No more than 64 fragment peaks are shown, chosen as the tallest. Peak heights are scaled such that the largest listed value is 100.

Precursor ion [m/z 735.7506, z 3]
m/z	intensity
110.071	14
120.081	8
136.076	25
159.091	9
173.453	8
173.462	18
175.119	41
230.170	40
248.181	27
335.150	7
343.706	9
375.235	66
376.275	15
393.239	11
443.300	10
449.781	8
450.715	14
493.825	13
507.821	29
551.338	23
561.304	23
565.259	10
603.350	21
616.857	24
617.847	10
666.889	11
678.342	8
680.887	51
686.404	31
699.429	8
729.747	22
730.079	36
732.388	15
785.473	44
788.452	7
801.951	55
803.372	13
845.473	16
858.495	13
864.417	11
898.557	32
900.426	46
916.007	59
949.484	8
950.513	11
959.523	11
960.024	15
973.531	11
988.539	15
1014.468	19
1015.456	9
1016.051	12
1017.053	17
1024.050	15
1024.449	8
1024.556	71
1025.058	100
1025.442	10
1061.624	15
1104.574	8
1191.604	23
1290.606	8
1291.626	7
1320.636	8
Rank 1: (+229.16)-GQK(+229.16)LESMQLELDSLR (99%)
Formula: C89[13C]8H167N23[15N]2O30S | Calculated mass: 2204.2240 Da | Matched intensity: 45% | Organism: Homo sapiens | Residues the ladder does not order: Q2-L4
Matched peaks:
- y1, 175.119
- whole tag, 230.170
- y3, 375.235
- b4^2+, 443.300
- b5^2+, 507.821
- b6^2+, 551.338
- y5, 603.350
- b7^2+, 616.857
- b8^2+, 680.887
- prec-H2O^3+, 729.747
- prec-NH3^3+, 730.079
- y6, 732.388
- b10^2+, 801.951
- y7, 845.473
- b11^2+, 858.495
- b12^2+, 916.007
- b13-H2O^2+, 950.513
- b13^2+, 959.523
- y14^2+, 960.024
- y8, 973.531
- y9, 1104.574
- y10, 1191.604
- y11, 1320.636

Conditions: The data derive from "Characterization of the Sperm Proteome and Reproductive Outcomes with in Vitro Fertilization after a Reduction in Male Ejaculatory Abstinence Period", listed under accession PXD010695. The sample originates from Homo sapiens. Sample details: material: sperm from semen; clinical group: normal. Digestion was done with trypsin. Instrument and fragmentation method: Orbitrap Fusion, HCD.